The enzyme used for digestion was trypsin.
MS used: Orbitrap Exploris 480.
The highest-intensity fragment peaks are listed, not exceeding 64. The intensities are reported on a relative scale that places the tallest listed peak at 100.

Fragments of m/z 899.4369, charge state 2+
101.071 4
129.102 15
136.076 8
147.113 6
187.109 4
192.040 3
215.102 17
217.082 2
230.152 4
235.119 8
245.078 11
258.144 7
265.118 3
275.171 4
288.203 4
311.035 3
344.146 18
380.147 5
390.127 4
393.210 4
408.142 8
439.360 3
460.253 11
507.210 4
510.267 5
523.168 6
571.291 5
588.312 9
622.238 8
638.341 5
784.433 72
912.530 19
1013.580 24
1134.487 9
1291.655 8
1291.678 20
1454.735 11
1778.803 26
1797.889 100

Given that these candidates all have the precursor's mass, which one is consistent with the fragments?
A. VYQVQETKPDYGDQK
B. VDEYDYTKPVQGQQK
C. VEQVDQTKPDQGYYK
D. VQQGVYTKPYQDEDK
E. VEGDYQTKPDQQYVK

B = VDEYDYTKPVQGQQK. Matching b and y ions: 2 for A, 13 for B, 1 for C, 1 for D and 1 for E.

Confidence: near certain, 99%
Ions assigned:
mz,ion
101.071,immonium Q
129.102,y1-H2O+
136.076,immonium Y
147.113,y1+
187.109,a2+
215.102,b2+
217.082,int. DE-CO
230.152,int. TK
245.078,int. DE
258.144,y2-NH3+
265.118,int. YT
275.171,y2+
344.146,b3+
380.147,int. DYT
408.142,int. DEY
460.253,y4+
507.210,b4+
510.267,int. PVQGQ
523.168,int. DEYD
571.291,y5-NH3+
588.312,y5+
622.238,b5+
784.433,y7+
912.530,y8+
1013.580,y9+
1291.655,y11+
1454.735,y12+